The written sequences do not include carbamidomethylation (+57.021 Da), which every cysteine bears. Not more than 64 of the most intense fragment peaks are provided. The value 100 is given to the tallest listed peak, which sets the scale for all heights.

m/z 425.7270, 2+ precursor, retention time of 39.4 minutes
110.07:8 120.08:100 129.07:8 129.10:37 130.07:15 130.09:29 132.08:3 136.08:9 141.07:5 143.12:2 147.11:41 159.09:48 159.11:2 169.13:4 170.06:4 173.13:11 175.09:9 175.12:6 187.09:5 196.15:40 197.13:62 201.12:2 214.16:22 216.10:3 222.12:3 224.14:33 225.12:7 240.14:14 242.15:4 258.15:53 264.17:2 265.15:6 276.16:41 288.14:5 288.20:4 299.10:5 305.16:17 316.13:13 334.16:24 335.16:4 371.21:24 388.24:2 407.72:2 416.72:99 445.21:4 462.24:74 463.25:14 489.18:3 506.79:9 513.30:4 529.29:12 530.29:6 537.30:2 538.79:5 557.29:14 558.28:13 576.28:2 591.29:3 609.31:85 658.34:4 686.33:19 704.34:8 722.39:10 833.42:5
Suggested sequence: QLFWEK - almost certain, 99%
Mods: none; Theoretical neutral mass: 849.4385 Da; Mass error: +1.1 ppm; Explained intensity: 72%; Residues whose order the peaks leave open: none
Matched peaks:
110.07 8 ?
120.08 100 imm(F)
129.07 8 ?
129.10 37 y1-H2O
130.07 15 ?
130.09 29 y1-NH3
132.08 3 ?
136.08 9 ?
141.07 5 ?
143.12 2 ?
147.11 41 y1
159.09 48 imm(W)
159.11 2 ?
169.13 4 ?
170.06 4 ?
173.13 11 ?
175.09 9 ?
175.12 6 ?
187.09 5 ?
196.15 40 ?
197.13 62 ?
201.12 2 ?
214.16 22 a2
216.10 3 ?
222.12 3 ?
224.14 33 b2-H2O
225.12 7 b2-NH3
240.14 14 ?
242.15 4 b2
258.15 53 y2-H2O
264.17 2 ?
265.15 6 ?
276.16 41 y2
288.14 5 int(WE-CO)
288.20 4 ?
299.10 5 ?
305.16 17 y4++
316.13 13 int(WE)
334.16 24 int(FW)
335.16 4 ?
371.21 24 b3-H2O
388.24 2 ?
407.72 2 ?
416.72 99 p-H2O++
445.21 4 y3-NH3
462.24 74 y3
463.25 14 ?
489.18 3 ?
506.79 9 ?
513.30 4 ?
529.29 12 ?
530.29 6 ?
537.30 2 ?
538.79 5 ?
557.29 14 b4-H2O
558.28 13 ?
576.28 2 int(LFWE)
591.29 3 y4-H2O
609.31 85 y4
658.34 4 ?
686.33 19 b5-H2O
704.34 8 b5
722.39 10 y5
833.42 5 ?

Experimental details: Species of origin: Homo sapiens. The digestion used trypsin. The technique used to fragment the peptides was HCD.